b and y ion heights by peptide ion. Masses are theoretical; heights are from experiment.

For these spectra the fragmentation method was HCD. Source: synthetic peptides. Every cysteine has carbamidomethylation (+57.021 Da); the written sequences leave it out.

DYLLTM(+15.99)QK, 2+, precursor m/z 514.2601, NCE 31
mass=147.11; intensity=10.2; id=y1
mass=275.17; intensity=10.5; id=y2
mass=279.10; intensity=100.0; id=b2
mass=392.18; intensity=21.1; id=b3
mass=422.21; intensity=17.6; id=y3
mass=523.25; intensity=81.3; id=y4
mass=636.34; intensity=88.6; id=y5
mass=749.42; intensity=71.1; id=y6
mass=912.49; intensity=2.5; id=y7

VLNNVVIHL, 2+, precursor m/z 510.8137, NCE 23
mass=132.10; intensity=4.7; id=y1
mass=213.16; intensity=44.5; id=b2
mass=269.16; intensity=16.2; id=y2
mass=327.20; intensity=7.8; id=b3
mass=382.24; intensity=10.9; id=y3
mass=404.74; intensity=10.3; id=y7^2+
mass=441.25; intensity=8.0; id=b4
mass=445.27; intensity=4.1; id=b8^2+
mass=461.28; intensity=15.5; id=y8^2+
mass=481.31; intensity=32.7; id=y4
mass=540.31; intensity=11.7; id=b5
mass=580.38; intensity=12.0; id=y5
mass=639.38; intensity=1.9; id=b6
mass=694.42; intensity=18.4; id=y6
mass=752.47; intensity=1.0; id=b7
mass=808.47; intensity=100.0; id=y7
mass=921.55; intensity=13.7; id=y8

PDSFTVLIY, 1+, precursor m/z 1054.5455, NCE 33
mass=213.09; intensity=38.9; id=b2
mass=300.12; intensity=87.0; id=b3
mass=447.19; intensity=51.8; id=b4
mass=548.24; intensity=72.1; id=b5
mass=647.30; intensity=100.0; id=b6
mass=760.39; intensity=66.0; id=b7
mass=873.47; intensity=15.4; id=b8

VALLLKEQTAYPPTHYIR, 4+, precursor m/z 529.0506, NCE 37
mass=171.11; intensity=40.5; id=b2
mass=175.12; intensity=11.4; id=y1
mass=284.20; intensity=10.4; id=b3
mass=288.20; intensity=5.1; id=y2
mass=294.67; intensity=7.6; id=y4^2+
mass=295.16; intensity=3.1; id=y7^3+
mass=345.19; intensity=3.0; id=y5^2+
mass=393.72; intensity=24.8; id=y6^2+
mass=397.28; intensity=1.5; id=b4
mass=442.24; intensity=100.0; id=y7^2+
mass=451.27; intensity=10.8; id=y3
mass=498.81; intensity=0.8; id=b9^2+
mass=523.77; intensity=2.8; id=y8^2+
mass=535.28; intensity=3.9; id=y13^3+
mass=559.29; intensity=2.0; id=y9^2+
mass=572.97; intensity=2.0; id=y14^3+
mass=588.33; intensity=14.1; id=y4
mass=609.33; intensity=0.7; id=b16^3+
mass=609.82; intensity=0.9; id=y10^2+
mass=610.67; intensity=0.6; id=y15^3+
mass=689.37; intensity=13.7; id=y5
mass=738.37; intensity=1.0; id=y12^2+
mass=786.43; intensity=76.3; id=y6
mass=802.41; intensity=3.0; id=y13^2+
mass=858.96; intensity=1.1; id=y14^2+
mass=883.48; intensity=92.5; id=y7
mass=1046.54; intensity=12.6; id=y8
mass=1117.58; intensity=3.6; id=y9
mass=1218.63; intensity=2.3; id=y10
mass=1346.69; intensity=0.8; id=y11
mass=1475.73; intensity=0.9; id=y12

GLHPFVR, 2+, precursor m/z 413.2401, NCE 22
mass=171.11; intensity=1.4; id=b2
mass=175.12; intensity=2.5; id=y1
mass=259.66; intensity=2.0; id=y4^2+
mass=274.19; intensity=0.5; id=y2
mass=308.17; intensity=40.3; id=b3
mass=328.19; intensity=59.9; id=y5^2+
mass=384.73; intensity=1.0; id=y6^2+
mass=405.22; intensity=0.5; id=b4
mass=421.26; intensity=2.1; id=y3
mass=518.31; intensity=100.0; id=y4
mass=552.29; intensity=0.6; id=b5
mass=651.36; intensity=1.2; id=b6
mass=655.37; intensity=8.5; id=y5

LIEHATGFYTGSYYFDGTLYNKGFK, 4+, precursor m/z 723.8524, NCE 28
mass=147.11; intensity=28.3; id=y1
mass=227.18; intensity=17.9; id=b2
mass=294.18; intensity=6.4; id=y2
mass=343.19; intensity=7.7; id=y9^3+
mass=351.20; intensity=18.0; id=y3
mass=514.28; intensity=12.4; id=y9^2+
mass=564.31; intensity=17.4; id=b5
mass=567.28; intensity=22.0; id=b10^2+
mass=571.80; intensity=11.3; id=y10^2+
mass=639.31; intensity=10.1; id=b12^2+
mass=645.33; intensity=36.9; id=y11^2+
mass=722.38; intensity=34.4; id=b7
mass=726.86; intensity=55.2; id=y12^2+
mass=756.40; intensity=39.7; id=y6
mass=808.39; intensity=44.7; id=y13^2+
mass=851.91; intensity=32.7; id=y14^2+
mass=869.45; intensity=84.4; id=b8
mass=880.42; intensity=100.0; id=y15^2+
mass=930.94; intensity=42.4; id=y16^2+
mass=1027.56; intensity=23.7; id=y9
mass=1032.51; intensity=31.2; id=b9
mass=1142.58; intensity=17.4; id=y10
mass=1289.65; intensity=19.5; id=y11

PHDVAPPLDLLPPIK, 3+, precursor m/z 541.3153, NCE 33
mass=147.11; intensity=15.3; id=y1
mass=235.12; intensity=5.9; id=b2
mass=260.63; intensity=6.5; id=b5^2+
mass=309.16; intensity=69.9; id=b6^2+
mass=350.15; intensity=5.4; id=b3
mass=357.25; intensity=9.2; id=y3
mass=357.68; intensity=9.7; id=b7^2+
mass=449.21; intensity=8.1; id=b4
mass=454.30; intensity=100.0; id=y4
mass=471.74; intensity=17.2; id=b9^2+
mass=520.25; intensity=88.0; id=b5
mass=551.85; intensity=12.5; id=y10^2+
mass=567.39; intensity=15.3; id=y5
mass=617.30; intensity=25.8; id=b6
mass=680.47; intensity=7.2; id=y6
mass=795.50; intensity=47.5; id=y7
mass=908.58; intensity=11.6; id=y8
mass=942.47; intensity=17.2; id=b9
mass=1005.63; intensity=8.8; id=y9
mass=1055.55; intensity=5.2; id=b10

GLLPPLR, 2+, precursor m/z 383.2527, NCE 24
mass=171.11; intensity=16.7; id=b2
mass=175.12; intensity=1.9; id=y1
mass=241.66; intensity=43.9; id=y4^2+
mass=284.20; intensity=5.3; id=b3
mass=288.20; intensity=0.4; id=y2
mass=298.20; intensity=6.5; id=y5^2+
mass=381.25; intensity=0.1; id=b4
mass=385.26; intensity=14.4; id=y3
mass=482.31; intensity=100.0; id=y4
mass=595.39; intensity=13.8; id=y5

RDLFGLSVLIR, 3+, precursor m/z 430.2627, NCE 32
mass=175.12; intensity=28.0; id=y1
mass=201.15; intensity=1.2; id=y3^2+
mass=250.68; intensity=0.8; id=y4^2+
mass=272.14; intensity=11.5; id=b2
mass=288.20; intensity=20.4; id=y2
mass=385.22; intensity=26.8; id=b3
mass=401.29; intensity=80.1; id=y3
mass=500.36; intensity=30.5; id=y4
mass=532.29; intensity=11.2; id=b4
mass=587.39; intensity=76.9; id=y5
mass=589.31; intensity=100.0; id=b5
mass=700.47; intensity=2.7; id=y6
mass=702.39; intensity=19.8; id=b6
mass=757.49; intensity=7.1; id=y7
mass=789.43; intensity=11.0; id=b7
mass=888.49; intensity=1.3; id=b8

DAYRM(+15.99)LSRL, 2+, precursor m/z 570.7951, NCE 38
mass=132.10; intensity=38.5; id=y1
mass=187.07; intensity=83.2; id=b2
mass=288.20; intensity=45.0; id=y2
mass=350.13; intensity=22.1; id=b3
mass=375.24; intensity=83.6; id=y3
mass=477.76; intensity=10.6; id=y7^2+
mass=488.32; intensity=100.0; id=y4
mass=505.25; intensity=36.8; id=b8^2+
mass=506.24; intensity=82.9; id=b4
mass=513.28; intensity=84.5; id=y8^2+
mass=635.35; intensity=28.6; id=y5
mass=653.27; intensity=8.1; id=b5
mass=766.36; intensity=20.3; id=b6
mass=853.39; intensity=16.6; id=b7
mass=954.52; intensity=18.7; id=y7

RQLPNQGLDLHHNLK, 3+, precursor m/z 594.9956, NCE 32
mass=147.11; intensity=46.6; id=y1
mass=248.16; intensity=4.6; id=b4^2+
mass=260.20; intensity=10.4; id=y2
mass=285.17; intensity=13.4; id=b2
mass=305.18; intensity=14.3; id=b5^2+
mass=324.68; intensity=19.3; id=y5^2+
mass=369.21; intensity=13.6; id=b6^2+
mass=374.24; intensity=19.0; id=y3
mass=381.22; intensity=28.0; id=y6^2+
mass=397.72; intensity=30.4; id=b7^2+
mass=398.25; intensity=100.0; id=b3
mass=438.74; intensity=13.1; id=y7^2+
mass=495.28; intensity=8.1; id=y8^2+
mass=511.30; intensity=45.8; id=y4
mass=511.77; intensity=2.1; id=b9^2+
mass=523.79; intensity=8.1; id=y9^2+
mass=587.82; intensity=1.6; id=y10^2+
mass=609.35; intensity=51.9; id=b5
mass=636.84; intensity=12.1; id=b11^2+
mass=648.36; intensity=32.6; id=y5
mass=693.37; intensity=4.8; id=y12^2+
mass=705.37; intensity=10.4; id=b12^2+
mass=737.41; intensity=11.7; id=b6
mass=761.44; intensity=16.1; id=y6
mass=762.39; intensity=37.6; id=b13^2+
mass=794.43; intensity=44.2; id=b7
mass=818.94; intensity=13.6; id=b14^2+
mass=876.47; intensity=39.8; id=y7
mass=907.51; intensity=6.2; id=b8
mass=989.55; intensity=7.5; id=y8
mass=1022.54; intensity=40.9; id=b9
mass=1046.57; intensity=21.3; id=y9
mass=1135.62; intensity=12.5; id=b10
mass=1272.68; intensity=8.0; id=b11